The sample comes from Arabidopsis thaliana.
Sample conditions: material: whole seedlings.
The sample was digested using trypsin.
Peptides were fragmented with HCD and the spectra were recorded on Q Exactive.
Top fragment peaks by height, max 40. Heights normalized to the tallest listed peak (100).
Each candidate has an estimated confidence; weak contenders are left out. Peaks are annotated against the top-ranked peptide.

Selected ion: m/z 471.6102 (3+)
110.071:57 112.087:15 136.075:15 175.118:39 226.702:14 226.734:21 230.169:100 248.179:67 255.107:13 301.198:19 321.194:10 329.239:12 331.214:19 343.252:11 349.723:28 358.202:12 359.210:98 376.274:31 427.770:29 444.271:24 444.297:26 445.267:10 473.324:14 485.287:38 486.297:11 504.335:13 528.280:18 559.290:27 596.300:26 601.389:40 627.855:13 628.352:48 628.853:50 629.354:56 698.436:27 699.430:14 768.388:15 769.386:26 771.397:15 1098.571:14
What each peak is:
| m/z | ion |
|---|---|
| 376.274 | y1+ |
| 504.335 | y2+ |
| 601.389 | y3+ |
| 301.198 | y3++ |
| 698.436 | y4+ |
| 349.723 | y4++ |
| 427.770 | y5++ |
| 485.287 | y6++ |
| 329.239 | b1+ |
| 444.271 | b2+ |
| 559.290 | b3+ |
| 358.202 | b4++ |
| 112.087 | Imm-R-NH3 |
| 230.169 | cleaved tag |
| 445.267 | b2+ 13C |
| 699.430 | y4+ 13C |
Match: [TMT6plex]-VDDRPPQK[TMT6plex], 99%
Molecular formula: C56[13C]8H107N15[15N]2O18; Precursor error: -7.2 ppm; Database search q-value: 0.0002; Precursor neutral mass: 1411.809 Da; Residues the ladder does not order: none